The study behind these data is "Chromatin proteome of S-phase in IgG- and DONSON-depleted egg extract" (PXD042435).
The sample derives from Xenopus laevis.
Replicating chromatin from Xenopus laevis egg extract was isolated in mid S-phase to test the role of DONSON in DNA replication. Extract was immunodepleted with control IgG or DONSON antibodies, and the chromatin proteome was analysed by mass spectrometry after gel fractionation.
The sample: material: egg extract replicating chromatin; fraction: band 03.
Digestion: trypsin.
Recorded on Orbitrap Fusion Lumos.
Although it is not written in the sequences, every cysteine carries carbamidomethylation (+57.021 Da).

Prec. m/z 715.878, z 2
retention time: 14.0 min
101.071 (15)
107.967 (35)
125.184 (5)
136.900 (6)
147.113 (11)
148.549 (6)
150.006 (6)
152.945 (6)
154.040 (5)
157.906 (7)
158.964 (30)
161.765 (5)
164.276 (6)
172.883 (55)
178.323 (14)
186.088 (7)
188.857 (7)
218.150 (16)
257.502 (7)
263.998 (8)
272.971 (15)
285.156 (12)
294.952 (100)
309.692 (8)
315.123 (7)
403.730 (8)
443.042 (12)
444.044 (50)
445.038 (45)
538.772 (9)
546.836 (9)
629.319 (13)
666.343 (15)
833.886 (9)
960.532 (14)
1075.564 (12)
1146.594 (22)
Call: VGQADEASKVEVAK (confidence 90%)
Molecular formula: C60H103N17O23 | Theoretical neutral mass: 1429.7413 Da | Cleavages seen: 6 of 13 | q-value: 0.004 | Measured neutral mass: 1429.741 Da
Assignments:
101.071 imm(Q)
147.113 y1
218.150 y2
285.156 b3
629.319 y12-NH3²⁺
666.343 y13²⁺
960.532 y9
1075.564 y10
1146.594 y11